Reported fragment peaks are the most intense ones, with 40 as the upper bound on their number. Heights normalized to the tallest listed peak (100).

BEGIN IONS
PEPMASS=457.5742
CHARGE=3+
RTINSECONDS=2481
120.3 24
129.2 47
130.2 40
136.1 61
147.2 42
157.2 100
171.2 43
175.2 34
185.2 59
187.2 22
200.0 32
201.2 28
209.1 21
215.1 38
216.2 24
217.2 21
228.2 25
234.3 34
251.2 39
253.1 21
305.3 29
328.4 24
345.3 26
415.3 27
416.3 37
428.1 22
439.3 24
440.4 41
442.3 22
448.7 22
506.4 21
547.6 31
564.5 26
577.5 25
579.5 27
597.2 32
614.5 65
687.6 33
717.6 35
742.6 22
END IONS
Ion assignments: [(147.2, "y1 +K"), (234.3, "y2 +S"), (305.3, "y3 +A"), (564.5, "y5 +MQ"), (185.2, "b2 +AL"), (506.4, "b5 +LHA"), (577.5, "b6 +A"), (129.2, "y1-H2O"), (415.3, "y4-H2O"), (157.2, "a2")]
Candidate: ALLHAAETMQASK
Assignment confidence: firm, 99%
PTMs: none; Chemical formula: C58H99N17O19S; Matched intensity: 30%; Backbone bonds with an ion: 7 of 12; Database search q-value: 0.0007; Organism: Deinococcus radiodurans; Precursor neutral mass: 1369.701 Da; Residues whose order the peaks leave open: A1-L2, L3-A5, E7-T8, M9-Q10

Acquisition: Material from Deinococcus radiodurans R1 = ATCC 13939 = DSM 20539 was analysed. Experimental condition: strain: R1 (ATCC 13939); material: whole-cell lysate; genotype: wild type; treatment: 8-oxoG-modified RNA bait; medium: TGY; time: harvested at OD600 0.8; extract: RNA affinity pull-down eluate. Digested with trypsin. The fragments were produced by HCD. MS2 resolution: low (0.5 m/z tolerance).